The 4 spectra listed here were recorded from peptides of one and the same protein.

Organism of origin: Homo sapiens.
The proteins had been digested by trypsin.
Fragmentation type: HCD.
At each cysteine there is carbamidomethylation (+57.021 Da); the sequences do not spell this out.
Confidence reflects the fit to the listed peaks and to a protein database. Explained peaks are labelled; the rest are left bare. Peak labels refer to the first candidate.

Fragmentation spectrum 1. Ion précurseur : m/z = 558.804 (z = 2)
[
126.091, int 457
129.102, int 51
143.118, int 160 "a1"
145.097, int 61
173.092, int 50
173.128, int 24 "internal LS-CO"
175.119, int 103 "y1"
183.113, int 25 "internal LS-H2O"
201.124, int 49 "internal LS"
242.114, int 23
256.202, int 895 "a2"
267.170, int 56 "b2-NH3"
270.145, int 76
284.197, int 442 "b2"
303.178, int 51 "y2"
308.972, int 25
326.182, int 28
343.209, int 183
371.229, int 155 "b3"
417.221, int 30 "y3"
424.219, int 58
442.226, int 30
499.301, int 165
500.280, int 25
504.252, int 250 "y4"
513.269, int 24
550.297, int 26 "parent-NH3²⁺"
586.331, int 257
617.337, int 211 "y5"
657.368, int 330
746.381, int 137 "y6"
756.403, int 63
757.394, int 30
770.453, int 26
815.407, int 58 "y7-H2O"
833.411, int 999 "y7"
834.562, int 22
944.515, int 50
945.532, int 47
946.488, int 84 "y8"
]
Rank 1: (ac)-KLSELSNQR - highly likely; else K(ac)LSELSNQR - less likely
Positional isomers that this scan does not fully resolve.

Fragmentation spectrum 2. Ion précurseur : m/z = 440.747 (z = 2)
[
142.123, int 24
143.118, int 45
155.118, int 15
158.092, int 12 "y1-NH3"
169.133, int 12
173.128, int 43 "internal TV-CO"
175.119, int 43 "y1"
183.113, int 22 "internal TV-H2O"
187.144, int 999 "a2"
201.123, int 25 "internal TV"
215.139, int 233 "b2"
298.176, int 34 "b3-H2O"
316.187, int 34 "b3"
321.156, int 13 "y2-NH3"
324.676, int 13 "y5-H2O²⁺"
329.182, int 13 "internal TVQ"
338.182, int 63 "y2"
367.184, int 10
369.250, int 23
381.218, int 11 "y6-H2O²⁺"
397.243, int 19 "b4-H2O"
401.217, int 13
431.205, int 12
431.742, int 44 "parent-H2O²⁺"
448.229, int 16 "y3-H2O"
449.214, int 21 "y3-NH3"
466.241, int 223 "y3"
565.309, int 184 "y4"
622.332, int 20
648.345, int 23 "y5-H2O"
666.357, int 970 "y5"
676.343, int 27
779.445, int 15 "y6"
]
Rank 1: TLTVQYR - almost certain

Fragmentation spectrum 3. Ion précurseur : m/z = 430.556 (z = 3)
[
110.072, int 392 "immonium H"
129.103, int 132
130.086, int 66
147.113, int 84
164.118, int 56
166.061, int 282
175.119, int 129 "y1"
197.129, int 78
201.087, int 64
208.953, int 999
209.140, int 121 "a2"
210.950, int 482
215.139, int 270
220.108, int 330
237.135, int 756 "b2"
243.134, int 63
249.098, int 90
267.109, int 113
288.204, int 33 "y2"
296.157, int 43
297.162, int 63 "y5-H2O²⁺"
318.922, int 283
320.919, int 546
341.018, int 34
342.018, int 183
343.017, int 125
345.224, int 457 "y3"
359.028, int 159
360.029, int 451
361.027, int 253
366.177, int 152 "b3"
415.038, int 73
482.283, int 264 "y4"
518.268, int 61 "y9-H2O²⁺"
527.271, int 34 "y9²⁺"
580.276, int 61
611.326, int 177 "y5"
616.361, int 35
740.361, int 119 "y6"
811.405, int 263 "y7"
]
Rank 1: VHQ(deam)IAEEHGLR - almost certain

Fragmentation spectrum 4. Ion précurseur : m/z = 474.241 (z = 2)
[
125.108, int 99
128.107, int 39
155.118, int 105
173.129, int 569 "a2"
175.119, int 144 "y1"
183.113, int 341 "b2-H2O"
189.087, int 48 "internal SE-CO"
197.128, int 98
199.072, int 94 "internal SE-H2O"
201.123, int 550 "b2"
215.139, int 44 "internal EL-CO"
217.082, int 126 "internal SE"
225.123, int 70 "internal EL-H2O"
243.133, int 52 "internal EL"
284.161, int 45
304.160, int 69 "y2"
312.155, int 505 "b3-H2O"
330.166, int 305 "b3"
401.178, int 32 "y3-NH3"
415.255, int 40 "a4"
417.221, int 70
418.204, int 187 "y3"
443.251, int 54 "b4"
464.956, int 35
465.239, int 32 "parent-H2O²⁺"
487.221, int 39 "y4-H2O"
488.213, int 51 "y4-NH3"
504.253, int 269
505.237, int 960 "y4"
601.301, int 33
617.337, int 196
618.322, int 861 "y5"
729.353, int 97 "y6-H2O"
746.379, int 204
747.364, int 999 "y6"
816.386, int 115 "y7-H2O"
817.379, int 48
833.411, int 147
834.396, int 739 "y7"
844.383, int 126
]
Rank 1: LSELSNQ(deam)R - almost certain

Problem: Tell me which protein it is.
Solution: DNA-binding protein SMUBP-2 (IGHMBP2, P38935).

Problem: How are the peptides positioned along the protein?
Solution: TLTVQYR (437-443), VHQIAEEHGLR (758-768), KLSELSNQR (976-984), LSELSNQR (977-984).

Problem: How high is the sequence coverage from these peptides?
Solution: Coverage by residue: 27 of 993 (3%).